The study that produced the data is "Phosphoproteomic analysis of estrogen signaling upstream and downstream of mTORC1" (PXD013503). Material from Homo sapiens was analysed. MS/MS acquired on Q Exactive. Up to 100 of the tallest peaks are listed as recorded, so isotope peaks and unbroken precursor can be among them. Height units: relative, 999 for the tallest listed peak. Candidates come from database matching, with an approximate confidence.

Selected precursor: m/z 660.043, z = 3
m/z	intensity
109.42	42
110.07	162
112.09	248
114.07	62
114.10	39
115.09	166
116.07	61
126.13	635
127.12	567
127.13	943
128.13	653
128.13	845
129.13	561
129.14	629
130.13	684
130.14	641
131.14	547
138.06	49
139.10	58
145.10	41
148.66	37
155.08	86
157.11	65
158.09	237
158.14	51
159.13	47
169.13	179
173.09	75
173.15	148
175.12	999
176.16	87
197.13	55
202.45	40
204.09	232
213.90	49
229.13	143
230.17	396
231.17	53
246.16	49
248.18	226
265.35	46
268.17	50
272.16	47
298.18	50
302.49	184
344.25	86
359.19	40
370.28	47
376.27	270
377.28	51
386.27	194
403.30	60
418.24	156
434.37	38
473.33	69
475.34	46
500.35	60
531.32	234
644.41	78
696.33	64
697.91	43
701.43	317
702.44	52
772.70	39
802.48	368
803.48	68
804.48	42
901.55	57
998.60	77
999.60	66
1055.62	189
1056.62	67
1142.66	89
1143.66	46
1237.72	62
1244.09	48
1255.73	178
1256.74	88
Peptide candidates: {"[TMT6plex]-RRTLS[Phospho]GPVTGLLATAR": "moderate", "[TMT6plex]-RRT[Phospho]LSGPVTGLLATAR": "very low"}
Protein: Caskin-1 (CASKIN1, Q8WXD9)
Residues: 1063-1078
Taxon: Homo sapiens
Measured neutral mass: 1977.107 Da
Labelled peaks, taking the likeliest candidate:
- immonium R-NH3, 112.09
- reporter, 126.13
- reporter, 127.12
- reporter, 127.13
- reporter, 128.13
- reporter, 128.13
- reporter, 129.13
- reporter, 129.14
- reporter, 130.13
- reporter, 130.14
- reporter, 131.14
- int AT-CO, 145.10
- int GP, 155.08
- y1-H2O, 157.11
- y1-NH3, 158.09
- int PV-CO, 169.13
- int AT, 173.09
- y1, 175.12
- int PV, 197.13
- y2-NH3, 229.13
- intact tag, 230.17
- intact tag iso1, 231.17
- y2, 246.16
- int TGL, 272.16
- int PVT, 298.18
- b1, 386.27
- y4, 418.24
- y5, 531.32
- y6, 644.41
- y7, 701.43
- y7 iso1, 702.44
- y8, 802.48
- y8 iso1, 803.48
- y8 iso2, 804.48
- y9, 901.55
- y10, 998.60
- y10 iso1, 999.60
- y11, 1055.62
- y11 iso1, 1056.62
- y13-H3PO4, 1237.72